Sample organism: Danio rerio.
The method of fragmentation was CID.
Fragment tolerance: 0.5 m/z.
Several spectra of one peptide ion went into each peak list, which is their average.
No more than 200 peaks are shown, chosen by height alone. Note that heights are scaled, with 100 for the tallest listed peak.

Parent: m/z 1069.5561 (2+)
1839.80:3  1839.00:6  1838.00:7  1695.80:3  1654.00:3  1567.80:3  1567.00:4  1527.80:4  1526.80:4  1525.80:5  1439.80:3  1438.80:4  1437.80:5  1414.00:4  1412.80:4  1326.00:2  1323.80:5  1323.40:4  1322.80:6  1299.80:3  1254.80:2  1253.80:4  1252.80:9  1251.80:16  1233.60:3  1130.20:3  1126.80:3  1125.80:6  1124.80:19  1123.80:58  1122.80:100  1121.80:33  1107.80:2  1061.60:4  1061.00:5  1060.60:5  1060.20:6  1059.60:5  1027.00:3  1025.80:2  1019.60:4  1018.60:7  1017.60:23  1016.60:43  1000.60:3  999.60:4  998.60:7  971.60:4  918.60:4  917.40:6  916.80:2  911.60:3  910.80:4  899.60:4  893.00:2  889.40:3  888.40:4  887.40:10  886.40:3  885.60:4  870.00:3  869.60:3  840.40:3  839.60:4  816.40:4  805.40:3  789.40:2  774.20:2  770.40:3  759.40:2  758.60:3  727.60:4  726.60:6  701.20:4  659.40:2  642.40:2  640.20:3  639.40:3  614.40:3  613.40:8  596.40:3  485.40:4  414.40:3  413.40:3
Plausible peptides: {"LVMVEEDAEPDALIQALGPK": "99%"}
Chemical formula: C94H156N22O32S
Monoisotopic mass: 2137.0977 Da
Marked peaks:
485.40: y5
596.40: y6-NH3
613.40: y6
614.40: y6 13C
726.60: y7
816.40: b7
839.60: y8
869.60: b8-H2O
887.40: b8
888.40: b8 13C
998.60: b9-H2O
999.60: b9-H2O 13C
1016.60: b9
1017.60: b9 13C
1025.80: y10
1122.80: y11
1123.80: y11 13C
1251.80: y12
1252.80: y12 13C
1322.80: y13
1412.80: b13
1414.00: b13 13C
1437.80: y14
1438.80: y14 13C
1525.80: b14
1526.80: b14 13C
1567.00: y15
1567.80: y15 13C
1654.00: b15
1838.00: b17
1839.00: b17 13C